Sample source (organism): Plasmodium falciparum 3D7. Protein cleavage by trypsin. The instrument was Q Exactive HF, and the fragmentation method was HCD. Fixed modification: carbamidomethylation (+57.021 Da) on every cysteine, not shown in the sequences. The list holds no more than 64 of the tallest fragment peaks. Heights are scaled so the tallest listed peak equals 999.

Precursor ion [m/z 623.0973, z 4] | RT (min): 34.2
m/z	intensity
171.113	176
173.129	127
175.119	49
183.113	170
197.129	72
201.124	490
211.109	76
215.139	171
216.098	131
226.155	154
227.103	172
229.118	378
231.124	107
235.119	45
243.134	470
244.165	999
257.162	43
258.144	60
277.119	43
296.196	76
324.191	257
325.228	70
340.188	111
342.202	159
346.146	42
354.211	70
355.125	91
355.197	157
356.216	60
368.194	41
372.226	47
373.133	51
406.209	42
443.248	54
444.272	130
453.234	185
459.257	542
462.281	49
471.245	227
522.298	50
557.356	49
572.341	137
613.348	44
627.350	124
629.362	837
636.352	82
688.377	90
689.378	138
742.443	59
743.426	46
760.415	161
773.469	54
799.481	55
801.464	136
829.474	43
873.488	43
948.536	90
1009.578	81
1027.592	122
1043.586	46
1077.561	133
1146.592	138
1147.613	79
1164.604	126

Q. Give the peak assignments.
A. y2 (244.165); y3 (372.226); y4 (459.257); y5 (572.341); y6 (629.362); y7 (742.443); y8 (829.474); b2 (229.118); b3 (342.202); b4 (471.245); b11^2+ (636.352); y2-H2O (226.155); y3-H2O (354.211); y3-NH3 (355.197); b2-H2O (211.109); b3-H2O (324.191); b4-H2O (453.234); b9-H2O (1027.592); b11-H2O^2+ (627.350); a2 (201.124); a4 (443.248); internal-LG (171.113); internal-PV (197.129); internal-IE-CO (215.139); internal-SQ (216.098); internal-PE (227.103); internal-HP (235.119); internal-IE (243.134); internal-SLG (258.144); internal-FE (277.119); internal-ELP (340.188); internal-IEL (356.216); internal-PVKH (462.281); internal-PVKHPE (688.377)

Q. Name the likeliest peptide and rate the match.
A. EVIELPVKHPEIFESLGISQPK
Estimated confidence: almost certain
Alternatives: -

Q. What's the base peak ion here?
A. The ion at m/z 244.165 is y2, corresponding to the last 2 residues (PK), charge 1+.

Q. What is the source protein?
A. 26S protease regulatory subunit 8, putative (PF3D7_1248900, Q8I4U5), residues 193 to 214.